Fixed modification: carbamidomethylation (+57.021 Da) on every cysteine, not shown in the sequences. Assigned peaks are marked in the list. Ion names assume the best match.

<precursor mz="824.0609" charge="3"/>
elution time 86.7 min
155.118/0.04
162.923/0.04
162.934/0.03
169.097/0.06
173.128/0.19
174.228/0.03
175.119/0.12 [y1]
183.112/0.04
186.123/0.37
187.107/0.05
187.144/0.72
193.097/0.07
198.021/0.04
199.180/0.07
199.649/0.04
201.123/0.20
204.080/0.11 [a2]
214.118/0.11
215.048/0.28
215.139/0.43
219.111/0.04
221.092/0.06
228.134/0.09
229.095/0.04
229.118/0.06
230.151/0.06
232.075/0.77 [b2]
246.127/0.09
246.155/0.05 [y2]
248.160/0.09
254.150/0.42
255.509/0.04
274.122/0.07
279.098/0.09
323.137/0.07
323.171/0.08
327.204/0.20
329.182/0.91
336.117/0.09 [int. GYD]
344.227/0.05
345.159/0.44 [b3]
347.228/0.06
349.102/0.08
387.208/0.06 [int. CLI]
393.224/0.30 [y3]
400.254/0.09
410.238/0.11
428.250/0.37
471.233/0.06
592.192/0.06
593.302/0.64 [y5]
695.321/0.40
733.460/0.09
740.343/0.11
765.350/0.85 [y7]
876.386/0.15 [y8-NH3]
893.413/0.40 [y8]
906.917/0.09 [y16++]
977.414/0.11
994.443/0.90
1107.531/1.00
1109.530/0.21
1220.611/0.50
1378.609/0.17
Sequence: ACLISLGYDVENNKQGDAEFAR 90%
Modified residues: only the fixed ones
Precursor error: +0.6 ppm
Share of listed intensity explained: 30%
Cleavages seen: 9 of 21
Precursor neutral mass: 2469.161 Da
Another precursor seems to contribute: TLNVLINNAGCMVTK [z=2] - b2 215.139, y2 248.160, b3 329.182, y3 347.228, b4 428.250, y6 695.321, y9 994.443, y10 1107.531, y11 1220.611

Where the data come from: Experimental condition: organism: Carassius carassius. Enzymatic digestion was performed using trypsin. Acquisition instrument: Q Exactive.